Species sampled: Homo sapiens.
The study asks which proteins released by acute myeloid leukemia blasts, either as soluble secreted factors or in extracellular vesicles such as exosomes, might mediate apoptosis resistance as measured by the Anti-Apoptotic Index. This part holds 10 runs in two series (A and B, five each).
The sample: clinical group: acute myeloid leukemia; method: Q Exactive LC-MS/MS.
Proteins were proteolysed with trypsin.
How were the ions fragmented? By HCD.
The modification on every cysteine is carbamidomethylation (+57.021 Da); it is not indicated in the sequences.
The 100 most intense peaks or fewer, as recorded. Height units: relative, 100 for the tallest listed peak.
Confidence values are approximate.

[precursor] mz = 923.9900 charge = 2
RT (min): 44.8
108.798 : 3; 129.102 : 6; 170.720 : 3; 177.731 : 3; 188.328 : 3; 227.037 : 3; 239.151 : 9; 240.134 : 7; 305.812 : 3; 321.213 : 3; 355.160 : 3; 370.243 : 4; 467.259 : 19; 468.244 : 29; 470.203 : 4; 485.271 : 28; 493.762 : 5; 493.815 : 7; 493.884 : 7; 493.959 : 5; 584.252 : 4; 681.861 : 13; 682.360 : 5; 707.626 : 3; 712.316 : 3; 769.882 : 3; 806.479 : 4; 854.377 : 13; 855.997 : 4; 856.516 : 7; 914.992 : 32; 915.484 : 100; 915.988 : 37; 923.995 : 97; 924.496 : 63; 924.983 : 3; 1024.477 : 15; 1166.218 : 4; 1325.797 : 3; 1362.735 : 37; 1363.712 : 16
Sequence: QKLDPKIAVAAQNCYK
Probability: 90%
PTMs: only the fixed ones
Formula: C81H135N23O24S
Error: -6.3 ppm
Organism: Homo sapiens
Observed mass: 1845.965 Da
Interpreted peaks: 129.102: y1-18; 239.151: b2-18; 240.134: b2-17; 370.243: b3; 467.259: b4-18; 468.244: b4-17; 470.203: y3; 485.271: b4; 584.252: y4; 681.861: y12^2+; 682.360: y12^2+ isotope; 712.316: y5; 806.479: b7-17; 854.377: y7; 914.992: prec-18^2+; 915.484: prec-17^2+; 915.988: prec-17^2+ isotope; 923.995: prec^2+; 924.496: prec^2+ isotope; 1024.477: y9; 1362.735: y12